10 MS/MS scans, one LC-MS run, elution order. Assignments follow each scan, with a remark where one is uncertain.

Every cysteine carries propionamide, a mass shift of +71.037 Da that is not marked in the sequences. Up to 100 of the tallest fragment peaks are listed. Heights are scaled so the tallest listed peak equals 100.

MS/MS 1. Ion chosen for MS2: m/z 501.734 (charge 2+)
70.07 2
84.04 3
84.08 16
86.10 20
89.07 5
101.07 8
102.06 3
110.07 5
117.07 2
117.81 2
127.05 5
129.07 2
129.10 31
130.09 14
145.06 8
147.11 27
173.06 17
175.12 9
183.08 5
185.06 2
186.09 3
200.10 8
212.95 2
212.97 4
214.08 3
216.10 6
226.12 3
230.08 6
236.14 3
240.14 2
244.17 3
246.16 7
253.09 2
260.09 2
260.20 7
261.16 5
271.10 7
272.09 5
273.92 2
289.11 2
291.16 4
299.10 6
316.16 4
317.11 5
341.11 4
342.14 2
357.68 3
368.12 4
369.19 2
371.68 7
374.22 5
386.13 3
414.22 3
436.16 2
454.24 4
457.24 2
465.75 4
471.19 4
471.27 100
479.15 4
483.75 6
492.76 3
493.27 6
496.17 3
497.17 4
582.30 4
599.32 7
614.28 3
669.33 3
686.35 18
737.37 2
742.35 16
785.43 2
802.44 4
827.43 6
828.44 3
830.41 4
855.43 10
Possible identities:
1. GN(deam)GSSQPGAAR [very high, 98%]
Formula: C38H63N15O17; Matched intensity: 44%; Protein match: Ras-related protein Rab-21 (RAB21, Q17R06); Residues: 189-199
Marked peaks: y(1) (175.12), y(2) (246.16), y(4) (374.22), y(5) (471.27), y(5)²⁺ (236.14), y(6) (599.32), y(7) (686.35), y(9) (830.41), b(2) (173.06), b(3) (230.08), b(4) (317.11), y(5)-NH3 (454.24), y(6)-NH3 (582.30), y(7)-NH3 (669.33), b(4)-H2O (299.10), b(5)-H2O (386.13), a(2) (145.06), a(4) (289.11), int. GAA (200.10), int. PGA (226.12), int. N(deam)GS (260.09), immonium P (70.07), immonium Q-NH3 (84.04), immonium Q (101.07)

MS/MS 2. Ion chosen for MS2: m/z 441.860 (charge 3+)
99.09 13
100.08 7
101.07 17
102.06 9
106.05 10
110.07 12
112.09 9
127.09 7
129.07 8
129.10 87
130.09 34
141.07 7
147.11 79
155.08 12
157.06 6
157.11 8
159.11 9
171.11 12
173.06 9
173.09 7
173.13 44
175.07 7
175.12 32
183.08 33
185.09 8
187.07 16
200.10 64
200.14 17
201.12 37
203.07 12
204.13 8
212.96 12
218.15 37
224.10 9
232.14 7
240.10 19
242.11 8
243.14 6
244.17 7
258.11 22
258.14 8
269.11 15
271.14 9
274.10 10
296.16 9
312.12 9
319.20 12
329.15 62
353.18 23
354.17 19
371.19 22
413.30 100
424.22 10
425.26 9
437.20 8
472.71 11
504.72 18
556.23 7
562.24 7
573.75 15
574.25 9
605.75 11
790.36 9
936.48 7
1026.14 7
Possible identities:
1. ISDAM(ox)NM(diox)GHTAK [high, 90%]
Formula: C51H86N16O21S2; Matched intensity: 36%; Protein match: Ubiquinone biosynthesis protein COQ9, mitochondrial (COQ9, Q2NL34); Residues: 278-289
Marked peaks: y(1) (147.11), y(2) (218.15), y(3) (319.20), y(7) (790.36), y(9)²⁺ (504.72), y(10)²⁺ (562.24), y(11)²⁺ (605.75), b(2) (201.12), y(1)-H2O (129.10), y(1)-NH3 (130.09), y(2)-H2O (200.14), y(9)-CH4SO²⁺ (472.71), a(2) (173.13), int. SDA (274.10), immonium H (110.07)

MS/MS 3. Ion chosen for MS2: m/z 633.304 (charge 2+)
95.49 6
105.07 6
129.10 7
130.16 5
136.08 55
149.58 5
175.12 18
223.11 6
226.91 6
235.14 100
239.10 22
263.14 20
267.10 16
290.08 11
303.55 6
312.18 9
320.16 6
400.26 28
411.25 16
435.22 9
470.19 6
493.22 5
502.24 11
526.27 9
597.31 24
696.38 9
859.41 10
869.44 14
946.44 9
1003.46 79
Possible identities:
1. YVGSM(diox)VADVHR [high, 90%]
Formula: C53H84N16O18S; Matched intensity: 71%
Marked peaks: y(1) (175.12), y(2) (312.18), y(3) (411.25), y(4) (526.27), y(5) (597.31), y(6) (696.38), y(7) (859.41), y(8) (946.44), y(9) (1003.46), y(9)²⁺ (502.24), b(2) (263.14), b(3) (320.16), a(2) (235.14), immonium Y (136.08)

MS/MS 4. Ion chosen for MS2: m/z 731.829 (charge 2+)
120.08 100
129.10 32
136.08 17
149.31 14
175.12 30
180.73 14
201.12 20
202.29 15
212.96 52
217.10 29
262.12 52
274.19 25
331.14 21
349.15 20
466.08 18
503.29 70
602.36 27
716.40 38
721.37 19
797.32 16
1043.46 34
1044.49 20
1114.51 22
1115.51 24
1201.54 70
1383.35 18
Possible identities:
1. FNSAN(-nh3)DDNVTQVR [moderate, 70%]
2. anything else [very low, 30%]
Marked peaks: y(1) (175.12), y(2) (274.19), y(4) (503.29), y(5) (602.36), y(6) (716.40), y(9) (1043.46), y(10) (1114.51), y(11) (1201.54), b(2) (262.12), b(3) (349.15), b(3)-H2O (331.14), int. VT (201.12), immonium F (120.08), y(10) M+1 (1115.51)

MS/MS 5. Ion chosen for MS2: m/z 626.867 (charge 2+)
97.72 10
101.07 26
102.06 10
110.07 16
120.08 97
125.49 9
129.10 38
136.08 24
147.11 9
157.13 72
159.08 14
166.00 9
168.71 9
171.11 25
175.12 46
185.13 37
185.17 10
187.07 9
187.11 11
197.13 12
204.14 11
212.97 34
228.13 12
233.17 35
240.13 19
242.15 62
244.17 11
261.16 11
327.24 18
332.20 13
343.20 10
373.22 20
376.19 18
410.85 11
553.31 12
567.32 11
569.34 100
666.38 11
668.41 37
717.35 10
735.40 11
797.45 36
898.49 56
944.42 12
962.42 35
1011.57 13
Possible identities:
1. LGALTEVPVPTR [very high, 99%]
Formula: C56H97N15O17; Matched intensity: 38%; Protein match: Electrogenic sodium bicarbonate cotransporter 1 (SLC4A4, Q9GL77); Residues: 311-322
Marked peaks: y(1) (175.12), y(3) (373.22), y(5) (569.34), y(6) (668.41), y(7) (797.45), y(8) (898.49), y(9) (1011.57), b(2) (171.11), b(3) (242.15), b(7)-H2O (666.38), int. GALT (343.20), immonium E (102.06)

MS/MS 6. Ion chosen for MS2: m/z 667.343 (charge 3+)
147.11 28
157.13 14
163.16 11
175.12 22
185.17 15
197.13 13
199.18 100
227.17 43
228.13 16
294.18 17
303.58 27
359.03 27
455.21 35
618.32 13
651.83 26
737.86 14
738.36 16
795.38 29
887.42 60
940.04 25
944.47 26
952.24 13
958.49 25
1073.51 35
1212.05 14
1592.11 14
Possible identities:
1. IIALDGDTKN(deam)STFSELFK [high, 90%]
Formula: C90H142N20O31; Matched intensity: 58%; Protein match: Transketolase (TKT, Q6B855); Residues: 335-352
Marked peaks: y(1) (147.11), y(2) (294.18), y(8) (958.49), y(9) (1073.51), y(11)²⁺ (651.83), y(13)²⁺ (737.86), y(14)²⁺ (795.38), y(16)²⁺ (887.42), b(2) (227.17), a(2) (199.18), y(13)²⁺ M+1 (738.36)

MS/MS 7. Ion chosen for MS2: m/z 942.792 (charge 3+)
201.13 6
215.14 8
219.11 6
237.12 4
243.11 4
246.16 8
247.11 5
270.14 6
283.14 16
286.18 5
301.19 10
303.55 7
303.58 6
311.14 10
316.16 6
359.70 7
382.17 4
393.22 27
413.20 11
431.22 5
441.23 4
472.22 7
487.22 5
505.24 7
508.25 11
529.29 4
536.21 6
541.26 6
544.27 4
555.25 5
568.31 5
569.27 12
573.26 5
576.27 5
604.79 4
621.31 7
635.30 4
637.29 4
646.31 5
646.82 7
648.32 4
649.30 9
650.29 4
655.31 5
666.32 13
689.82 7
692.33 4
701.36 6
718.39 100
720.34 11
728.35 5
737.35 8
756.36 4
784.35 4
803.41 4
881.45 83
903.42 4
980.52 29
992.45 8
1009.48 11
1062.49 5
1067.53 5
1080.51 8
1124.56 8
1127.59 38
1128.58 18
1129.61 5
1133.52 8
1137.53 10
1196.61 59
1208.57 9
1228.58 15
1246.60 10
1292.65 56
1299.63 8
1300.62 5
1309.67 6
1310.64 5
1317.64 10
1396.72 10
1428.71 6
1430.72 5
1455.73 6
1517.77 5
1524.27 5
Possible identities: no reliable match

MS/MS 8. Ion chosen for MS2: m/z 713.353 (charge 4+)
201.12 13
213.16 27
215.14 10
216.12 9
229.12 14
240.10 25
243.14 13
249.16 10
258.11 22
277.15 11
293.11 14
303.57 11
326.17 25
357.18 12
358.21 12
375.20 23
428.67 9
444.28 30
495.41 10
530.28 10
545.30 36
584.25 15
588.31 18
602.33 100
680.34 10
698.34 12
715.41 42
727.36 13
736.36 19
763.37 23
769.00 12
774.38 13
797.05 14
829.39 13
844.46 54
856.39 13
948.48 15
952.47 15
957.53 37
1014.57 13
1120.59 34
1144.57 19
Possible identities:
1. EIPLDKEMQDAFQNAYLELGGLGE(me)R [low, 40%]
2. anything else [low, 60%]
Marked peaks: y(3) (375.20), y(5) (545.30), y(6) (602.33), y(7) (715.41), y(7)²⁺ (358.21), y(8) (844.46), y(9) (957.53), y(10) (1120.59), b(2) (243.14), a(2) (215.14), int. LD-CO (201.12), int. LD (229.12), int. YL-CO (249.16), int. YL (277.15), int. PLD (326.17), int. ELGG (357.18)

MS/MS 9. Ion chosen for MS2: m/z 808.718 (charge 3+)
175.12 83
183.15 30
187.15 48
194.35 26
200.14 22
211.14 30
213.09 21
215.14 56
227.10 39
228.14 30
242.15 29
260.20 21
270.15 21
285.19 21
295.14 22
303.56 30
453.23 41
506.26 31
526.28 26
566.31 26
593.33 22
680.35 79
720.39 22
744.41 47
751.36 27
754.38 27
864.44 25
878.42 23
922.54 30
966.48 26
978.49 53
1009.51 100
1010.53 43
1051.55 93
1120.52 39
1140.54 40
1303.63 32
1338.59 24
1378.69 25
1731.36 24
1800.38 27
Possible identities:
1. YDPINSM(ox)LGIYMDTLNIFMR with an M+1 precursor [high, 85%]
2. anything else [very low, 15%]
Formula: C108H167N25O32S3; Matched intensity: 30%; Protein match: Growth hormone inducible transmembrane protein (GHITM, Q3SZK3); Residues: 313-332
Marked peaks: y(1) (175.12), y(3) (453.23), y(4) (566.31), y(5) (680.35), y(8) (1009.51), y(9) (1140.54), y(10) (1303.63), b(10) (1120.52)

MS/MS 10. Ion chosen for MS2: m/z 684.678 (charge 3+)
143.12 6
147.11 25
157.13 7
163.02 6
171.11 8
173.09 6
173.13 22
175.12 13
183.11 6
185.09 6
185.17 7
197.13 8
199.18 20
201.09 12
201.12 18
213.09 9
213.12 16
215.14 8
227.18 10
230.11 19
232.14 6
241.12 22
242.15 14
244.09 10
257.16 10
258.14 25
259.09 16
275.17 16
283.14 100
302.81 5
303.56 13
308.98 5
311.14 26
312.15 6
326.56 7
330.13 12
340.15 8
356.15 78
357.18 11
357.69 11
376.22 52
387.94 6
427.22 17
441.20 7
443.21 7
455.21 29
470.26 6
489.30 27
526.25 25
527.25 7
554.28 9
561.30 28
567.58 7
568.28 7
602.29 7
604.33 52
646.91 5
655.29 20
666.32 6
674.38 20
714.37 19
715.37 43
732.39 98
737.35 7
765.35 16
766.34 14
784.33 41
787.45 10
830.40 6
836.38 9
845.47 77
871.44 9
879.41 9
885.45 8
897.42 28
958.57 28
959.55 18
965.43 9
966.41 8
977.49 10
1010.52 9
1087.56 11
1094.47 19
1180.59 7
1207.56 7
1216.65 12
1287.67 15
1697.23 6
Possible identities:
1. FYPE(me)DVAEELIQDITQK [moderate, 75%]
2. FYPED(me)VAEELIQDITQK [very low, 10%]
3. anything else [very low, 15%]
Positional isomers that this scan does not fully resolve.
Protein match: Ezrin (EZR, P31976); Residues: 84-100
Marked peaks (top candidate): y(1) (147.11), y(2) (275.17), y(3) (376.22), y(4) (489.30), y(5) (604.33), y(6) (732.39), y(7) (845.47), y(10) (1216.65), y(11) (1287.67), y(15)²⁺ (871.44), b(2) (311.14), b(6) (765.35), b(7) (836.38), b(8) (965.43), b(9) (1094.47), b(10) (1207.56), y(2)-H2O (257.16), y(2)-NH3 (258.14), y(6)-H2O (714.37), y(6)-NH3 (715.37), y(6)-H2O²⁺ (357.69), a(2) (283.14), a(6) (737.35), int. VA-CO (143.12), int. VA (171.11), int. AE-CO (173.09), int. IT-H2O (197.13), int. LI-CO (199.18), int. AE (201.09), int. PE(me)-CO (213.12), int. IT (215.14), int. LI (227.18), int. TQ (230.11), int. PE(me) (241.12), int. IQ (242.15), int. QD (244.09), int. E(me)D (259.09), int. AEE (330.13), int. PE(me)D (356.15), int. PE(me)DV (455.21), int. PE(me)DVA (526.25), int. PE(me)DVAE (655.29)

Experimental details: Source species: Bos taurus. The sample: strain: German Holstein; material: kidney cortex and medulla; medium: total mixed ration, 15% crude protein. The peptides result from digestion with trypsin. Instrument | Q Exactive HF.